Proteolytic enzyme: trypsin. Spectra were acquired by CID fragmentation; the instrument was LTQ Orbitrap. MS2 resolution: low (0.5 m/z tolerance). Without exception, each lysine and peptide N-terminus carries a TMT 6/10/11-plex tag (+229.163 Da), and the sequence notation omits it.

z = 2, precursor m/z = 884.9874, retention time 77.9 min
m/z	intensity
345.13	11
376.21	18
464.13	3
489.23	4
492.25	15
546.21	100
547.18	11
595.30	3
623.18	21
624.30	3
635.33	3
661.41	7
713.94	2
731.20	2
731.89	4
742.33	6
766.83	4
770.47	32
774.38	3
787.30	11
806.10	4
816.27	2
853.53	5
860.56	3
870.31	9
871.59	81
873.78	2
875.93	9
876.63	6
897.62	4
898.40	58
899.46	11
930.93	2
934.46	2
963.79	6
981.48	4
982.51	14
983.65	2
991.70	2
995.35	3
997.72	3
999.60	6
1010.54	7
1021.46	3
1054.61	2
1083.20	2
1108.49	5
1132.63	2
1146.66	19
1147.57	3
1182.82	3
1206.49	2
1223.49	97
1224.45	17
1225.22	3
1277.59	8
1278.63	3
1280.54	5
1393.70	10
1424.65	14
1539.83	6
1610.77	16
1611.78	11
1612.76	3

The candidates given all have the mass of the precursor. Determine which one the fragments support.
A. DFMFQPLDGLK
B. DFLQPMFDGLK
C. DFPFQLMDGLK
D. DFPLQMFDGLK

Candidate A: DFMFQPLDGLK. Match counts for b and y ions: 20 for A, 12 for B, 12 for C and 12 for D.

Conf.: 99%
Ions assigned: 345.13: b1, 376.21: y1, 464.13: a2, 489.23: y2, 492.25: b2, 546.21: y3, 547.18: y3 M+1, 595.30: a3, 623.18: b3, 624.30: b3 M+1, 661.41: y4, 742.33: a4, 770.47: b4, 774.38: y5, 853.53: y6-H2O, 870.31: a5, 871.59: y6, 875.93: prec-H2O^2+, 898.40: b5, 899.46: b5 M+1, 981.48: y7-H2O, 982.51: y7-NH3, 983.65: y7-NH3 M+1, 995.35: b6, 999.60: y7, 1108.49: b7, 1146.66: y8, 1147.57: y8 M+1, 1206.49: b8-NH3, 1223.49: b8, 1224.45: b8 M+1, 1277.59: y9, 1278.63: y9 M+1, 1280.54: b9, 1393.70: b10, 1424.65: y10